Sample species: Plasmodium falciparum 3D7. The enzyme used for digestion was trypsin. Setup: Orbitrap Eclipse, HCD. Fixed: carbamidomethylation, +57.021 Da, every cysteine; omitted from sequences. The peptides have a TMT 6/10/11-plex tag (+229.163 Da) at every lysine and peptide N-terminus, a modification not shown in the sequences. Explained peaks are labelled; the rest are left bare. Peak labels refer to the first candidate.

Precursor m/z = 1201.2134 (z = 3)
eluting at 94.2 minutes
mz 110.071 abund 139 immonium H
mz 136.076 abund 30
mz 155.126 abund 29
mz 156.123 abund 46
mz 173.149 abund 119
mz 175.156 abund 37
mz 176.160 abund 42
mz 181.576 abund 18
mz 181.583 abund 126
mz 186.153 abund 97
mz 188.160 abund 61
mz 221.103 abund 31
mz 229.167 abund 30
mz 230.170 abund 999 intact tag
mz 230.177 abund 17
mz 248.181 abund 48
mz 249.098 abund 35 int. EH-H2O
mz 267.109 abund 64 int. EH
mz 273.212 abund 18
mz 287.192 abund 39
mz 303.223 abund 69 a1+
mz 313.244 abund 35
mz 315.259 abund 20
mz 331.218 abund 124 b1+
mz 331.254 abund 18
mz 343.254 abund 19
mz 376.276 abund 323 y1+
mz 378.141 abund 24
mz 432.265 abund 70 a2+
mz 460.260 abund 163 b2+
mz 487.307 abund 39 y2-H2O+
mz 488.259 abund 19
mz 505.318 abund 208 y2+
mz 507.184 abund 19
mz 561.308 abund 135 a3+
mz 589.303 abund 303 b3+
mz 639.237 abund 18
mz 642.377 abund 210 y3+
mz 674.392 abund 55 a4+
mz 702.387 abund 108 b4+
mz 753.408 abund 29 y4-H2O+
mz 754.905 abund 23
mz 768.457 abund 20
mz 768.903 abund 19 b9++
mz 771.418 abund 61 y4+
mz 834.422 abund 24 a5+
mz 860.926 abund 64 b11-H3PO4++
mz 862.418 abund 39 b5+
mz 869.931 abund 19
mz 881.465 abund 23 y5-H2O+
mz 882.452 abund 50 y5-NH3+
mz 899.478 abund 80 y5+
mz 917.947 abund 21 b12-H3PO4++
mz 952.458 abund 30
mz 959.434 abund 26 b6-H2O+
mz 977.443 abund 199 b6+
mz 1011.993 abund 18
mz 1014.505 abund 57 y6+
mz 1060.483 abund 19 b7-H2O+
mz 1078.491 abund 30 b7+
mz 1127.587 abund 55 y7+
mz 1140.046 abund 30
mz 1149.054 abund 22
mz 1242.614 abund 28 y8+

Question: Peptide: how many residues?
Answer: Length: 23 residues.

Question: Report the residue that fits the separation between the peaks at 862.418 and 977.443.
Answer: That is a gap of 115.025, so it matches aspartate (D) (residue mass 115.027).

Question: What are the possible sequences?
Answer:
1. TEEICDTTKS(ph)DNS(ph)FLDIDQEHEK (confidence 85%)
2. TEEICDTT(ph)KSDNS(ph)FLDIDQEHEK (confidence 10%)

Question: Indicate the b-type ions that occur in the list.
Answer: b1, b2, b3, b4, b5, b6, b7 and b9.